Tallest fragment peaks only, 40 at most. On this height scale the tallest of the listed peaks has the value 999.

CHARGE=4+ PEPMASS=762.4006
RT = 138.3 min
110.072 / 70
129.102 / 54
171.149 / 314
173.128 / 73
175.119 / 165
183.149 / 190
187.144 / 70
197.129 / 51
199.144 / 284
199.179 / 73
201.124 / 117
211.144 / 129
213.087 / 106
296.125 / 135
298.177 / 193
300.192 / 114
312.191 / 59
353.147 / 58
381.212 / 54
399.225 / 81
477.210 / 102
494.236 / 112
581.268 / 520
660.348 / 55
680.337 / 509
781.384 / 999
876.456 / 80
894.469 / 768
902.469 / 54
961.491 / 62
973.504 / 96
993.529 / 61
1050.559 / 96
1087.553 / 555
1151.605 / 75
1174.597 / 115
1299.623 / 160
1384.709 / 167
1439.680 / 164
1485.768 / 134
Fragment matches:
ion	m/z
immonium H	110.072
a2	171.149
VT-CO internal	173.128
y1	175.119
PL-CO internal	183.149
b2	199.144
VT internal	201.124
PL internal	211.144
PD internal	213.087
VTP internal	298.177
b3	300.192
TPL internal	312.191
TPLS internal	399.225
y3-NH3	477.210
y3	494.236
y4	581.268
PPTNLH internal	660.348
y5	680.337
y6	781.384
y7-H2O	876.456
y7	894.469
y8	993.529
y9	1050.559
y10	1151.605
Sequence: VVTPLSPPTNLHLEANPDTGVLTVSW[Trp->Kynurenin]ER (confidence 40%)
Neutral mass: 3045.573 Da

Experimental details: Digested with trypsin. MS/MS acquired on Q Exactive HF.